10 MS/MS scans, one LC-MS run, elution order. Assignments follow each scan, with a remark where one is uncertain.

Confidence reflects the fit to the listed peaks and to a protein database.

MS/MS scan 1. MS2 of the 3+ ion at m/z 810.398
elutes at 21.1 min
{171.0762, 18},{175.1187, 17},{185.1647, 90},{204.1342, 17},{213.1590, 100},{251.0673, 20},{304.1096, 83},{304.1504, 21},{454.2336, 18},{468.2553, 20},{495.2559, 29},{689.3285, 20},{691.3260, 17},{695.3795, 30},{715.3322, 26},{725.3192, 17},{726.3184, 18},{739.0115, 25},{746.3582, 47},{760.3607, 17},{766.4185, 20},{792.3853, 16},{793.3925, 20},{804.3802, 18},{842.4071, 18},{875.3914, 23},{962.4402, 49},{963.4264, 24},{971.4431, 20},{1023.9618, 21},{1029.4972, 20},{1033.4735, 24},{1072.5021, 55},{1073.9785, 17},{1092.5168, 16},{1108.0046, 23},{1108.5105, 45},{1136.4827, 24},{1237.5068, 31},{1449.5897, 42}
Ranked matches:
* LVAPANGKLNPDTCASEGGHYQGK at M+2 90%
Ions assigned: a2 185.1647 | y2 204.1342 | b2 213.1590 | int. PANGK 468.2553 | y4 495.2559 | y6 689.3285 | y21(3+) 715.3322 | y14(2+) 725.3192 | y22(3+) 739.0115 | y7 746.3582 | y8 875.3914 | y9 962.4402 | y20(2+) 1023.9618 | y10 1033.4735 | y21(2+) 1072.5021 | y22(2+) 1108.0046 | y22(2+) iso1 1108.5105 | y11 1136.4827 | y12 1237.5068 | y14 1449.5897

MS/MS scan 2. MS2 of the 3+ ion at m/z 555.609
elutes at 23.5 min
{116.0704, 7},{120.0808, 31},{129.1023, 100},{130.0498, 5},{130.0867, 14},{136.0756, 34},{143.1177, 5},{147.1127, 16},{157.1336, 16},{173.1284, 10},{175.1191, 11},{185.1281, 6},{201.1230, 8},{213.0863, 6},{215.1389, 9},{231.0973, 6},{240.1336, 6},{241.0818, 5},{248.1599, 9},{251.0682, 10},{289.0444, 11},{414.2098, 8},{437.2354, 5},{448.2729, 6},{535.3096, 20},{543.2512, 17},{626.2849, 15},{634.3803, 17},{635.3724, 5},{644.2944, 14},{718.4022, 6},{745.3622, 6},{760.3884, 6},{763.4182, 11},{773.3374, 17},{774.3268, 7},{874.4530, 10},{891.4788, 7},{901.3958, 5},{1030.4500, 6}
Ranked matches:
* DRAAETEQEVSSLTK at M+1 99%
Modified residues: none
Cleavages seen: 10 of 14
Ions assigned: y2-NH3(2+) 116.0704 | y1-H2O 129.1023 | y1-NH3 130.0867 | y1 147.1127 | int. SL-CO 173.1284 | int. SL 201.1230 | int. ET-H2O 213.0863 | int. LT 215.1389 | int. ET 231.0973 | y2 248.1599 | b4 414.2098 | y8-H2O(2+) 437.2354 | y4 448.2729 | y5 535.3096 | b5 543.2512 | b6-H2O 626.2849 | y6 634.3803 | b6 644.2944 | y7 763.4182 | b7 773.3374 | y8-NH3 874.4530 | y8 891.4788 | b8 901.3958 | b9 1030.4500

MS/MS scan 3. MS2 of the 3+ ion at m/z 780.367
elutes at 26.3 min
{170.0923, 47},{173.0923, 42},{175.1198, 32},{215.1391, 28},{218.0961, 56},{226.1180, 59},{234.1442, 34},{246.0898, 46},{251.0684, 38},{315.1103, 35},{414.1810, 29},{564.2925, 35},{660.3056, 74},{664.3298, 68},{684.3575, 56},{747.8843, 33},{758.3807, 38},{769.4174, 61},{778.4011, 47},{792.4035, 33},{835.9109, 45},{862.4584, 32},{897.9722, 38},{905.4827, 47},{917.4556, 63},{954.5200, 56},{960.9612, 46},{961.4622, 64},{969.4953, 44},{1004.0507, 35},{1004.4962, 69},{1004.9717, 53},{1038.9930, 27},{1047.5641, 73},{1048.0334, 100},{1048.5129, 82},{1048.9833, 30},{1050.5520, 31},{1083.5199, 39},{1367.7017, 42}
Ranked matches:
* ATASSSYDSTPDHLIIDKACSR at M+1 90%
Ions assigned: b2 173.0923 | y1 175.1198 | b3-H2O 226.1180 | y5 564.2925 | y12(2+) 684.3575 | y14(2+) 778.4011 | y7 792.4035 | y15(2+) 835.9109 | y8 905.4827 | y16(2+) 917.4556 | y17(2+) 960.9612 | y17(2+) iso1 961.4622 | b20(2+) 1038.9930 | y20(2+) 1083.5199 | y12 1367.7017

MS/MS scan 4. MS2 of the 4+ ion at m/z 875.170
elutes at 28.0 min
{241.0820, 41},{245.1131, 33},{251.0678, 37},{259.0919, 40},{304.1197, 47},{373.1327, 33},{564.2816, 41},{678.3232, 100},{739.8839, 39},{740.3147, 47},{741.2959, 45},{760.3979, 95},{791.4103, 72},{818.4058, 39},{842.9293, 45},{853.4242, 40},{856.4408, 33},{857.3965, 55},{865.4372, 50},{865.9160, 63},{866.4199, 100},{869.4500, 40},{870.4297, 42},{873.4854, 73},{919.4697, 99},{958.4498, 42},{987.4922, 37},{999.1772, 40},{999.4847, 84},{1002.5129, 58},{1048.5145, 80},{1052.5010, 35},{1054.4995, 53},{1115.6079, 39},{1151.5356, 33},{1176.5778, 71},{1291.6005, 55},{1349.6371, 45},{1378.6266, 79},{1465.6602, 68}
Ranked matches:
* DGEAKPSN[+0.9840]GPEVGHFQVDDKSADLEINANSAGVK at M+1 35%
* DGEAKPSNGPEVGHFQVDDKSADLEINANSAGVK at M+2 20%
The 1 Da shift has two readings: isotope or deamidation.
Ions assigned (best match): b4 373.1327 | y8 760.3979 | y9-NH3 856.4408 | p-H2O(4+) 870.4297 | y9 873.4854 | y19(2+) 987.4922 | y29(3+) 999.4847 | y10 1002.5129 | y20-NH3(2+) 1052.5010 | y11 1115.6079

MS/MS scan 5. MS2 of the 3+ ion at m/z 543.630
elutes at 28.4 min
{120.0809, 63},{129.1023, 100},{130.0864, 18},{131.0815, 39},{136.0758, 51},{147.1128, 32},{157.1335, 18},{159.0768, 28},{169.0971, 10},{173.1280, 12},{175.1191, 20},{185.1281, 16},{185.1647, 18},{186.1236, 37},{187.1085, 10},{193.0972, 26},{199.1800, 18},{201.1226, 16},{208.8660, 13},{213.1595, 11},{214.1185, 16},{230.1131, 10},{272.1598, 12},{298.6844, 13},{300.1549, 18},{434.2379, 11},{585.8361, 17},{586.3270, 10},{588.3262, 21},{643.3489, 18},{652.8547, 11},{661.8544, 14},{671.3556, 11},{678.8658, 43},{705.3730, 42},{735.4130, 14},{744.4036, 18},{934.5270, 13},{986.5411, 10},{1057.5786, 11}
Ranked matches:
* SAIADLANKHAEFLK at M+1 99%
Modified residues: none
Cleavages seen: 8 of 14
Ions assigned: imm F 120.0809 | y1-H2O 129.1023 | y1-NH3 130.0864 | a2 131.0815 | y1 147.1128 | b2 159.0768 | b3 272.1598 | int. IAD 300.1549 | y10(2+) 585.8361 | y11(2+) 643.3489 | y12(2+) 678.8658 | y13(2+) 735.4130 | y6 744.4036 | y8 986.5411 | y9 1057.5786

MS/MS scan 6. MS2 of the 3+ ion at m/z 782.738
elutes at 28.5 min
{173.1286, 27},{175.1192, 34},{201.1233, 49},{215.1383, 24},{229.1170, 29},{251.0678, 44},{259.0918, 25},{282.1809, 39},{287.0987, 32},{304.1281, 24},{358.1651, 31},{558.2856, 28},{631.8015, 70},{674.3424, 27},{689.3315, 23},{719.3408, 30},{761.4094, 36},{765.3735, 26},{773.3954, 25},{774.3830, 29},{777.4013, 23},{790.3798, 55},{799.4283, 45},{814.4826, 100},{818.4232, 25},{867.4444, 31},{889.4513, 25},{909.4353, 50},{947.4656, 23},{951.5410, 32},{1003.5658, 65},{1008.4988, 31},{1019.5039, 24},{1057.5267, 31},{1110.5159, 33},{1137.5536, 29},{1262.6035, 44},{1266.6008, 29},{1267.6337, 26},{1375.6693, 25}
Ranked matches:
* DGNVLLHEM[+15.9949]QIQHPTASLVAR at M+1 90%
Modified residues: oxidation on M9
Cleavages seen: 5 of 20
Ions assigned: y1 175.1192 | b3 287.0987 | b12-NH3(2+) 689.3315 | y8 814.4826 | y15(2+) 867.4444 | y9 951.5410

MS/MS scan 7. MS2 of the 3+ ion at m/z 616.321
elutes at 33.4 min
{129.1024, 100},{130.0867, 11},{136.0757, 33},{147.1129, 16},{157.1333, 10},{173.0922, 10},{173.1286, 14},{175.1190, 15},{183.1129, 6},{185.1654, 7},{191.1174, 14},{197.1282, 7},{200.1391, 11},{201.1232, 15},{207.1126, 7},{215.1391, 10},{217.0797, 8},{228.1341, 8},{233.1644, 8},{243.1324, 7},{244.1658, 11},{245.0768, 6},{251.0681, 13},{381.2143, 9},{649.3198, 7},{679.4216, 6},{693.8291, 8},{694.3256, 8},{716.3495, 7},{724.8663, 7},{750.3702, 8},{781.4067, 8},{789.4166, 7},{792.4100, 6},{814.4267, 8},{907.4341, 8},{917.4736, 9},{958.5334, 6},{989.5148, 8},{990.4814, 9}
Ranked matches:
* AFKLFDDDNTGKISFK at M+1 90%
Modified residues: none
Cleavages seen: 6 of 15
Ions assigned: y1-H2O 129.1024 | y1-NH3 130.0867 | y1 147.1129 | a2 191.1174 | y3 381.2143 | y6 679.4216 | y12(2+) 693.8291 | y12(2+) iso1 694.3256 | b13-NH3(2+) 724.8663 | y13(2+) 750.3702 | y14(2+) 814.4267

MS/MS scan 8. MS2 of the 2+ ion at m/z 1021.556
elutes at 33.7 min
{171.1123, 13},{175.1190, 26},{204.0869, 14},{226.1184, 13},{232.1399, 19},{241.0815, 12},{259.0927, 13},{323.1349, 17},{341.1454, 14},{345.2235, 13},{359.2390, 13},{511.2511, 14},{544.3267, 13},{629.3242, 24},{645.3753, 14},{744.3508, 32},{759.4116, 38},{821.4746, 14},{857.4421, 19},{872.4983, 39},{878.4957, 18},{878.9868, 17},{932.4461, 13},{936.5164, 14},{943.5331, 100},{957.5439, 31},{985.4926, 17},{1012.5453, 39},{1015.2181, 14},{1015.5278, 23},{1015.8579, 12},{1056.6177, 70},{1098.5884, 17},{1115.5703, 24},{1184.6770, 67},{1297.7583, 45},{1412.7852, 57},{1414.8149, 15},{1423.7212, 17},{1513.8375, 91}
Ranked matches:
* AVDNKTDLQIALNTAQLGR at M+1 99%
Modified residues: none
Cleavages seen: 16 of 18
Ions assigned: b2 171.1123 | y1 175.1190 | y2 232.1399 | y3 345.2235 | b5-NH3 511.2511 | y5 544.3267 | b6 629.3242 | y6 645.3753 | b7 744.3508 | y7 759.4116 | y15(2+) 821.4746 | b8 857.4421 | y8 872.4983 | y16(2+) 878.4957 | y9 943.5331 | b9 985.4926 | p-NH3(2+) 1012.5453 | y10 1056.6177 | b10 1098.5884 | y11 1184.6770 | y12 1297.7583 | y13 1412.7852 | y14 1513.8375

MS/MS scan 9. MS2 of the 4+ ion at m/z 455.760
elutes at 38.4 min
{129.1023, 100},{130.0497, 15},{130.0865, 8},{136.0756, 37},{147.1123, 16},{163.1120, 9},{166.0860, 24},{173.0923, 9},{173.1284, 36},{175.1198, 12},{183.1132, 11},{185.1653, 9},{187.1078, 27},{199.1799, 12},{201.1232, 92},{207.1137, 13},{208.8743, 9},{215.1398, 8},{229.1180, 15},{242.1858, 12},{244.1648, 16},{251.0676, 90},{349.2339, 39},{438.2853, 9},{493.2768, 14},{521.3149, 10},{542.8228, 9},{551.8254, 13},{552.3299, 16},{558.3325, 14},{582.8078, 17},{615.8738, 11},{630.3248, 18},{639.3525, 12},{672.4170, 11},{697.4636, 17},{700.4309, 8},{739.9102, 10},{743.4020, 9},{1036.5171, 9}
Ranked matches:
* DLISILKEANQHVNPK at M+1 90%
Modified residues: none
Cleavages seen: 7 of 15
Ions assigned: y1-H2O 129.1023 | y1-NH3 130.0865 | y1 147.1123 | a2 201.1232 | b2 229.1180 | y2 244.1648 | y13(3+) 493.2768 | y10(2+) 582.8078 | y11(2+) 639.3525 | y9 1036.5171

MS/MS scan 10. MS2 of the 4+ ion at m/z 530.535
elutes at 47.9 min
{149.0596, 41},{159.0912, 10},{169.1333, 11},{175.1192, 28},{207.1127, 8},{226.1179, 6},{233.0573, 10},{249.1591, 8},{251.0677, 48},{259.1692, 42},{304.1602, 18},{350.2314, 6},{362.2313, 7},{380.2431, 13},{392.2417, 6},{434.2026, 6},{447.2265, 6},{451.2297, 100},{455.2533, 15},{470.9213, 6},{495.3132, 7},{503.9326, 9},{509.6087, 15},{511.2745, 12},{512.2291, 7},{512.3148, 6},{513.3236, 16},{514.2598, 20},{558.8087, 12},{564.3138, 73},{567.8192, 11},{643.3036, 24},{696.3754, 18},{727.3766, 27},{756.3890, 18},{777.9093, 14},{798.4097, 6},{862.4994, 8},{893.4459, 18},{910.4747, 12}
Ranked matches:
* ERLDELHKLWAYLFER at M+1 99%
Modified residues: none
Cleavages seen: 12 of 15
Ions assigned: imm W 159.0912 | y1 175.1192 | y3(2+) 226.1179 | y2 304.1602 | y3-NH3 434.2026 | b7(2+) 447.2265 | y3 451.2297 | b8(2+) 511.2745 | b4 514.2598 | b9-H2O(2+) 558.8087 | y4 564.3138 | b9(2+) 567.8192 | b5 643.3036 | b11(2+) 696.3754 | y5 727.3766 | b6 756.3890 | b12(2+) 777.9093 | y6 798.4097 | b7 893.4459

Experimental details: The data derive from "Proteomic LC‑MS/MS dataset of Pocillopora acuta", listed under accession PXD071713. Taxon: Pocillopora acuta. Pools of 10 larvae extracted with TFA and neutralised with Tris, reduced (TCEP), alkylated (chloroacetamide), trypsin-digested and C18-desalted. NanoLC on CSH C18 with a 45 min gradient, Q Exactive HF, positive ESI, Top20 DDA. The sample: material: whole larvae (pool of 10); time: planula larva. The protease here was trypsin. Acquisition: HCD on Q Exactive HF.